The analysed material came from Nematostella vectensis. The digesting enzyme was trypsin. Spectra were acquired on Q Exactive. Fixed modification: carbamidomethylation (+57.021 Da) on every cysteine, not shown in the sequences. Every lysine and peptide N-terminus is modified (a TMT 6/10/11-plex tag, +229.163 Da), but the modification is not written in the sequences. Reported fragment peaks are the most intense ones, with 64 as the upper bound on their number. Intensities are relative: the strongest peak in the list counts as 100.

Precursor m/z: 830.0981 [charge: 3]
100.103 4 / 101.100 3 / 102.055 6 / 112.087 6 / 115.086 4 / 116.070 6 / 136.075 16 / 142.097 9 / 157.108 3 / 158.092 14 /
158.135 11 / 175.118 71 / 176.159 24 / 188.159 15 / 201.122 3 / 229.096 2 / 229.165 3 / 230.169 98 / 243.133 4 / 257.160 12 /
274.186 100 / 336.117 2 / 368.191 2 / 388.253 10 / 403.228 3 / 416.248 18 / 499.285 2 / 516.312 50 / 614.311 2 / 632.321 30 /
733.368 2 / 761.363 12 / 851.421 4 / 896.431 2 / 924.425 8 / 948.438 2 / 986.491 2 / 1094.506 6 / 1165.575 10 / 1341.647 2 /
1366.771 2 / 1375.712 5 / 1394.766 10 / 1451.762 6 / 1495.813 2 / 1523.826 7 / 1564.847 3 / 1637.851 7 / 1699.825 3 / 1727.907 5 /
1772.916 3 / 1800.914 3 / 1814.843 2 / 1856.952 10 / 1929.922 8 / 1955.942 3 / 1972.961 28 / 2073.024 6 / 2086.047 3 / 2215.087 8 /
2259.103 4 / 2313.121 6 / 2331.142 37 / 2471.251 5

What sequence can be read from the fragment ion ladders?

The precursor sits at m/z 830.0981 with charge 3+, so the neutral mass is 2487.272 Da.

y series (read from the C-terminus; start 19.018, water plus a proton):
y1 175.118: +156.100 = R
y2 274.186: +99.068 = V
y3 403.228: +129.042 = E
y4 516.312: +113.084 = L/I
y(n) 851.421: +335.109 = an unassigned stretch
y(n) 1094.506: +243.085 = maybe D + Q, or E + N, or G + W; order not shown
y(n) 1451.762: +357.256 = K(+229.16)
y(n) 1564.847: +113.085 = L/I
y(n) 1727.907: +163.060 = Y
y(n) 1856.952: +129.045 = E
y(n) 2073.024: +216.072 = maybe D + T, or E + S; order not shown
MH+ exceeds the last y ion by 415.26, corresponding to W with the terminal +229.16

Reading the b ions from the N-terminus, with a proton (1.007) as the start:
b1 416.248: +415.241 = W with the terminal +229.16
b3 632.321: +216.073 = maybe D + T, or E + S; order not shown
b4 761.363: +129.042 = E
b5 924.425: +163.062 = Y
b7 1394.766: +470.341 = maybe K(+229.16) + L/I; order not shown
b9 1637.851: +243.085 = maybe D + Q, or E + N, or G + W; order not shown
b10 1800.914: +163.063 = Y
b12 1972.961: +172.047 = maybe D + G; order not shown
b13 2086.047: +113.086 = L/I
b14 2215.087: +129.040 = E
From the last b ion to the whole peptide (MH+, less water): 255.18 = maybe R + V; order not shown

These singly charged ions give only part of the sequence: W{216.073}EYLK{243.085}Y{172.047}LEVR. Mass does not tell L from I, so L stands for either.

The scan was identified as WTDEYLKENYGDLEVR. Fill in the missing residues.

Gap 216.073 -> TD (216.075)
Gap 243.085 -> EN (243.086)
Gap 172.047 -> GD (172.048)
Total: 2487.269 Da calculated, 2487.272 Da from the precursor.

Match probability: 99%
Peak assignments:
- Imm-E, 102.055
- Imm-R-NH3, 112.087
- Imm-Y, 136.075
- y1-H2O, 157.108
- y1-NH3, 158.092
- y1, 175.118
- whole tag, 230.169
- internal-LE, 243.133
- y2-NH3, 257.160
- y2, 274.186
- internal-YGD, 336.117
- a1, 388.253
- y3, 403.228
- b1, 416.248
- b2-H2O, 499.285
- y4, 516.312
- b3-H2O, 614.311
- b3, 632.321
- a4, 733.368
- b4, 761.363
- y7, 851.421
- a5, 896.431
- b5, 924.425
- y8-NH3, 948.438
- y14(2+), 986.491
- y9, 1094.506
- a7, 1366.771
- b7, 1394.766
- y10, 1451.762
- y11, 1564.847
- b9, 1637.851
- y12, 1727.907
- a10, 1772.916
- b10, 1800.914
- y13, 1856.952
- b12-NH3, 1955.942
- b12, 1972.961
- y15, 2073.024
- b13, 2086.047
- b14, 2215.087